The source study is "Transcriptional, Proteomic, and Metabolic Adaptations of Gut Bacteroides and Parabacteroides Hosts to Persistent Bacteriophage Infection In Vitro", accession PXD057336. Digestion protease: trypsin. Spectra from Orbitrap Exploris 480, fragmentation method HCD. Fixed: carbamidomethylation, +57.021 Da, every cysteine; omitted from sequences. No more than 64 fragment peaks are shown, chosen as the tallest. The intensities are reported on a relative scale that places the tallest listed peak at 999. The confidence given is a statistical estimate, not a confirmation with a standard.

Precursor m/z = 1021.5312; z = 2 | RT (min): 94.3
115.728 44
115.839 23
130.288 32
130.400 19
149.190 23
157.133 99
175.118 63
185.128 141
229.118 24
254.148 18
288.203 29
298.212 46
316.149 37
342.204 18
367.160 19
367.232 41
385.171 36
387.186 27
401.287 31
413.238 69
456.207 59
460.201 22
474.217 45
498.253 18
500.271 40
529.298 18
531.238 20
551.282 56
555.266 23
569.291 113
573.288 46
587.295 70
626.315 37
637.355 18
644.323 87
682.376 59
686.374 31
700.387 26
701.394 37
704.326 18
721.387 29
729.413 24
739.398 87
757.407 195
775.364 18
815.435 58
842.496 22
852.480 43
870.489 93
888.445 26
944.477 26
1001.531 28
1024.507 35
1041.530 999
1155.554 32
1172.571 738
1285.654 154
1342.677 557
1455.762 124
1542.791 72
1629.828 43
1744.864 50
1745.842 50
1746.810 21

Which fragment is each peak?
175.118 is y1 +R, 288.203 is y2 +I, 401.287 is y3 +I, 701.394 is y6 +NGE, 815.435 is y7 +N, 944.477 is y8 +E, 1041.530 is y9 +P, 1172.571 is y10 +M, 1285.654 is y11 +I, 1342.677 is y12 +G, 1455.762 is y13 +L, 1542.791 is y14 +S, 1629.828 is y15 +S, 1744.864 is y16 +D, 185.128 is b2 +AI, 298.212 is b3 +I, 413.238 is b4 +D, 500.271 is b5 +S, 700.387 is b7 +SL, 757.407 is b8 +G, 870.489 is b9 +I, 1001.531 is b10 +M, 1024.507 is y9-NH3, 1155.554 is y10-NH3, 569.291 is b6-H2O, 682.376 is b7-H2O, 739.398 is b8-H2O, 852.480 is b9-H2O, 157.133 is a2, 729.413 is a8, 842.496 is a9, 229.118 is internal-ID, 316.149 is internal-IDS, 342.204 is internal-IID

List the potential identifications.
AIIDSSLGIMPENNGEIIR (99%)

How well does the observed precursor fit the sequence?
The theoretical value, m/z 1021.5330, yields a relative error of -1.7 ppm.

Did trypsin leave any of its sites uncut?
The peptide contains none.